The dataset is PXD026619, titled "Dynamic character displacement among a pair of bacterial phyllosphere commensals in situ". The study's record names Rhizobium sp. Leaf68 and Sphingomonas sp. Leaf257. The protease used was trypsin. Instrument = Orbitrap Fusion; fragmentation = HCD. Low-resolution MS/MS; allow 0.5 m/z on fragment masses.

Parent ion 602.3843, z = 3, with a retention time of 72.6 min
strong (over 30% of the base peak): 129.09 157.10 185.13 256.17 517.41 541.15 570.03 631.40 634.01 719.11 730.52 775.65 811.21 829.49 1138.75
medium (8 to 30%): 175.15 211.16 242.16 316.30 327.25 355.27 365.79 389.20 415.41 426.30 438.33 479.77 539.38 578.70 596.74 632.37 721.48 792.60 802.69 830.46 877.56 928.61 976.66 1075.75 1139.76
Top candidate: ALALGLKPIVVVNKVDR 0.99
Calculated mass: 1804.1298 Da; Precursor mass error: +0.7 ppm; Bonds covered: 13 of 16; Residues whose order the peaks leave open: A1-L2, P8-I9, V15-D16
Ions assigned:
811.21: y15++
185.13: b2+
157.10: a2+ or y1-H2O+
719.11: y13++
541.15: y15+++
631.40: y5+
730.52: y6+
256.17: b3+
570.03: y10++
517.41: y4+
775.65: y14++
634.01: y11++
1138.75: y10+
829.49: y7+
175.15: y1+
976.66: b10+
389.20: y3+
578.70: y16+++ or b12-H2O++
365.79: y6++
316.30: y5++
479.77: y13+++ or b10-H2O++
415.41: y7++
877.56: b9+
928.61: y8+
1139.76: y10+ M+1
539.38: b6+
596.74: p-H2O+++
632.37: y5+ M+1
1075.75: b11+
426.30: b5+
830.46: y7+ M+1